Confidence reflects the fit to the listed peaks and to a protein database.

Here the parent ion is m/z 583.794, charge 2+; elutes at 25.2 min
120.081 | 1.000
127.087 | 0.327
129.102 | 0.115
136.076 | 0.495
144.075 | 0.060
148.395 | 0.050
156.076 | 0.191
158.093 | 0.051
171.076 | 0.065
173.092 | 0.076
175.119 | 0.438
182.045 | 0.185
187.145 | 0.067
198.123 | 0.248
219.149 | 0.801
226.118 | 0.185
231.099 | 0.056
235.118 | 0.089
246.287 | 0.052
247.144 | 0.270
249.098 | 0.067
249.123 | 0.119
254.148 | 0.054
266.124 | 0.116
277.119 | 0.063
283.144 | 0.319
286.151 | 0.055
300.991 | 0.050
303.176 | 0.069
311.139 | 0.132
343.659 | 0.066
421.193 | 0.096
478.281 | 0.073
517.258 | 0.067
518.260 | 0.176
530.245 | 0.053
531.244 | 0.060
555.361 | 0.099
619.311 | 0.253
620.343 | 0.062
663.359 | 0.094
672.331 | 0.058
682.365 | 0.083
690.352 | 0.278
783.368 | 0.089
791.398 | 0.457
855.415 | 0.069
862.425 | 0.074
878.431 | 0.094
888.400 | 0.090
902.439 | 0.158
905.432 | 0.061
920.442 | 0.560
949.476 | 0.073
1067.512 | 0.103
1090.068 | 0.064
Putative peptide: VFETATNTQR (confidence 99%)
Modified residues: none | Calculated mass: 1165.5728 Da | Intensity explained: 54% | Bond coverage: 8 of 9 | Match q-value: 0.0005 | Protein match: Small-subunit processome Utp12 domain-containing protein (PTSG_13095, F2UPW9) | Protein's organism: Salpingoeca rosetta
Labelled peaks: 120.081 [imm F]; 158.093 [y1-NH3]; 173.092 [internal TA]; 175.119 [y1]; 219.149 [a2]; 231.099 [internal ET]; 247.144 [b2]; 249.123 [internal FE-CO]; 277.119 [internal FE]; 286.151 [y2-NH3]; 303.176 [y2]; 518.260 [y4]; 619.311 [y5]; 690.352 [y6]; 791.398 [y7]; 902.439 [y8-H2O]; 920.442 [y8]; 1067.512 [y9]

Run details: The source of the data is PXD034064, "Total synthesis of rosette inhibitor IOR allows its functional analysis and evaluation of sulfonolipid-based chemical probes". Photoaffinity probe (7.5 µM) labelling with UV crosslinking, then click chemistry to biotin-TAMRA. Streptavidin enrichment with on-bead trypsin/Lys-C digestion, or in-gel digestion. Nano-LC on a 50 cm C18 column, DDA on Q Exactive Plus/HF. Protein cleavage by trypsin.